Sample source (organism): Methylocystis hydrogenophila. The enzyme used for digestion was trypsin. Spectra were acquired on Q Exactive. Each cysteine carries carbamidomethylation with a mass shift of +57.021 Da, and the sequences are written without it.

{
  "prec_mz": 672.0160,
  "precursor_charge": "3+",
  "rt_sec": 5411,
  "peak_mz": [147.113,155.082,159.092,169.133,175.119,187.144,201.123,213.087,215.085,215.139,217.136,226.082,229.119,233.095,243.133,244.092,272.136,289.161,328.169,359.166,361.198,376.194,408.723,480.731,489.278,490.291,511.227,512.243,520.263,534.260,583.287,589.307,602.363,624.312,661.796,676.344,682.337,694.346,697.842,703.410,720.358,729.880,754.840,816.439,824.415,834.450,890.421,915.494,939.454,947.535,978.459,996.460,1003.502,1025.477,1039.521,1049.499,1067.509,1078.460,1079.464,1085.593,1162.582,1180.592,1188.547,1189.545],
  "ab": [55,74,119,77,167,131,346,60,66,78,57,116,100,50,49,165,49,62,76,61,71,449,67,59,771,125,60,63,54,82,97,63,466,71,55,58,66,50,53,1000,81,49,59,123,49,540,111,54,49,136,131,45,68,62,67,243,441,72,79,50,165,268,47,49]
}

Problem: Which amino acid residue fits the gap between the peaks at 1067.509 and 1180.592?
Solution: Measured gap 113.083 versus residue mass 113.084: a match to leucine or isoleucine (L/I).

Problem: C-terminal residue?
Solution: Arginine, symbol R.

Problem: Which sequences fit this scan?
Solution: ENISIHSGTGALMTLLSNR
Reliability: very high, 99%
Also possible: none close

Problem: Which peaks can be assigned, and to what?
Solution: 175.119 = y1, 187.144 = int(TL-CO), 201.123 = int(IS), 215.085 = int(MT-H2O), 215.139 = int(TL), 226.082 = b2-H2O, 233.095 = int(MT), 244.092 = b2, 272.136 = y2-NH3, 289.161 = y2, 359.166 = y3-NH3, 376.194 = y3, 408.723 = y7-H2O++, 489.278 = y4, 534.260 = b11++, 602.363 = y5, 676.344 = b6-H2O, 694.346 = b6, 697.842 = b14-H2O++, 703.410 = y6, 816.439 = y7-H2O, 834.450 = y7, 939.454 = b9, 947.535 = y8, 978.459 = b10-H2O, 1039.521 = a11, 1049.499 = b11-H2O, 1067.509 = b11, 1162.582 = b12-H2O, 1180.592 = b12

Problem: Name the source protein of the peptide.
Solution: SDR family NAD(P)-dependent oxidoreductase (F7D13_12040, A0ABX6EIU5, Methylocystis rosea), residues 160 to 178.

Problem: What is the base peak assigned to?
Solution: m/z 703.410 corresponds to y6, i.e. the last 6 residues (TLLSNR), charge 1+.